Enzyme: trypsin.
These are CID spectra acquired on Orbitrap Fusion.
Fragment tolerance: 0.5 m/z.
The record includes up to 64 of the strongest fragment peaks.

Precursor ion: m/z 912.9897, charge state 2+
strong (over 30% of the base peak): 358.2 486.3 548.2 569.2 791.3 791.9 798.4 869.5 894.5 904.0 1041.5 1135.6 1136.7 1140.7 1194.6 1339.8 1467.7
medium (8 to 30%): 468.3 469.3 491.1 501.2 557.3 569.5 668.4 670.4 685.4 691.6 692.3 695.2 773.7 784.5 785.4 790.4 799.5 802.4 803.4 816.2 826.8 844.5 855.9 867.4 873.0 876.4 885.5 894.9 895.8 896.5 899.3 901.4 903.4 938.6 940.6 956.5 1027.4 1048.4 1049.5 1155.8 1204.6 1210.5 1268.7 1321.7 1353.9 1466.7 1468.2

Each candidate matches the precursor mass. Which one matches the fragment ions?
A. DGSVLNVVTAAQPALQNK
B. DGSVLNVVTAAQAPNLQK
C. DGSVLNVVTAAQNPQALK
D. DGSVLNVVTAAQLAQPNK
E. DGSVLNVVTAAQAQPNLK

D, sequence DGSVLNVVTAAQLAQPNK.

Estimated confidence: secure
Annotation: y(3) at 358.2; y(4)-H2O at 468.3; y(4)-NH3 at 469.3; y(4) at 486.3; y(5) at 557.3; b(6)-NH3 at 569.2; b(7)-NH3 or y(13)-H2O++ at 668.4; y(6) at 670.4; b(7) at 685.4; b(8) at 784.5; y(7) at 798.4; y(7) iso1 at 799.5; b(9)-H2O at 867.4; y(8) at 869.5; b(9) at 885.5; precursor-H2O++ at 904.0; b(10)-H2O at 938.6; y(9) at 940.6; b(10) at 956.5; b(11) at 1027.4; y(10) at 1041.5; y(11) at 1140.7; b(13) at 1268.7; b(14)-H2O at 1321.7; b(14) at 1339.8; y(13) at 1353.9; y(14) at 1466.7; b(15) at 1467.7